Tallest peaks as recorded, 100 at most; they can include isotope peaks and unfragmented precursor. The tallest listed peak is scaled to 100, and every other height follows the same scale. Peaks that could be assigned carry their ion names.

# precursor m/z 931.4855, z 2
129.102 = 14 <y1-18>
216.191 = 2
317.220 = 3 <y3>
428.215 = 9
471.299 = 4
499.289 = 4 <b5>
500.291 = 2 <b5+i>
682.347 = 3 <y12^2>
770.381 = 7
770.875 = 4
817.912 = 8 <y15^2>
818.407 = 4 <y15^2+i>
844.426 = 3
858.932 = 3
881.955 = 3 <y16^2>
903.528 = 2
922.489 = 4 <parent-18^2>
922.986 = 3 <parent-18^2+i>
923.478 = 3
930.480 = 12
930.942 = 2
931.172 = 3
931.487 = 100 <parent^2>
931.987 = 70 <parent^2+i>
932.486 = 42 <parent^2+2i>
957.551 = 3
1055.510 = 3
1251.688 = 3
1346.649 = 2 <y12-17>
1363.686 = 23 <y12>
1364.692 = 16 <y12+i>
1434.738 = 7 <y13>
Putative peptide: VKAEAPKYEQTNGEGLK
Confidence in the match: 90%
Mods: none
Formula: C81H132N22O28
Error: -0.9 ppm
Matched intensity: 83%
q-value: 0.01
Protein match: Uncharacterized protein (100114423, A0A7M6UDL5)
Position in protein: 187-203
Neutral mass: 1860.956 Da
Residues whose order the peaks leave open: A3-E4, P6-E14, G15-K17

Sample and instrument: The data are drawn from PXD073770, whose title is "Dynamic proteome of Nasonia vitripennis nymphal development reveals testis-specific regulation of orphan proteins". Origin (species): Nasonia vitripennis. Digestion was done with trypsin. Data acquired on Q Exactive HF.